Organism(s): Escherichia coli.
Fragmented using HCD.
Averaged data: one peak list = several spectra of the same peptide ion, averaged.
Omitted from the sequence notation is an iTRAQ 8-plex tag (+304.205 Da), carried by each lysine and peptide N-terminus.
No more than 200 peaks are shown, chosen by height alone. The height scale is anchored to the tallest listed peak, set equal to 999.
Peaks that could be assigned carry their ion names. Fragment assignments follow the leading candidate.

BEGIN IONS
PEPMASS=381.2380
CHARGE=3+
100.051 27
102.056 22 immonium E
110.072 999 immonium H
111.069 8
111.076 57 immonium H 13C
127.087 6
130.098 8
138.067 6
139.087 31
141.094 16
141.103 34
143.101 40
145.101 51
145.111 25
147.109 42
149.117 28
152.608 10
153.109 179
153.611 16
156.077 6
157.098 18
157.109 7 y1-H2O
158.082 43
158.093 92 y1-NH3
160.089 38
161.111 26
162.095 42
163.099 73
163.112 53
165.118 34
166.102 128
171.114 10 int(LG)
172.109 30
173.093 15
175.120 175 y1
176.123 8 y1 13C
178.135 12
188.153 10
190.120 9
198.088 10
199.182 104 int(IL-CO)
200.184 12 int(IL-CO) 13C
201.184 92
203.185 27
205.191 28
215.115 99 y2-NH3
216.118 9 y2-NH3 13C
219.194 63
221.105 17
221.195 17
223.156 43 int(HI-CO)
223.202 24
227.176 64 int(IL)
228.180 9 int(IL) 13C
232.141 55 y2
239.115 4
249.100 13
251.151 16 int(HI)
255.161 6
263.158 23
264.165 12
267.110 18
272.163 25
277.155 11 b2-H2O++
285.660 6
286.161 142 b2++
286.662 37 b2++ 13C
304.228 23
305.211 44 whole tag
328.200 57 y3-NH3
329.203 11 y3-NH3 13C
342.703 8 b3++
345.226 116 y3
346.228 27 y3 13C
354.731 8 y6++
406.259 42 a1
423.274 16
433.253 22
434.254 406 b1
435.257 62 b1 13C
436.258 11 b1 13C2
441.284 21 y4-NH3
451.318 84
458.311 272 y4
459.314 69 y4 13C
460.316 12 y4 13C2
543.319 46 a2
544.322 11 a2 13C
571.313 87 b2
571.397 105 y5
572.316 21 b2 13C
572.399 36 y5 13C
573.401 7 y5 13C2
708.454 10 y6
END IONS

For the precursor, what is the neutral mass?
It is 1140.692 Da, since (m/z − 1.00728) × 3 gives that value.

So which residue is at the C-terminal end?
R = arginine.

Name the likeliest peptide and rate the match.
1) EHILLGR (very high, 99%)

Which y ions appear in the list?
y1, y2, y3, y4, y5 and y6.

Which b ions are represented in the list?
b1, b2 and b3.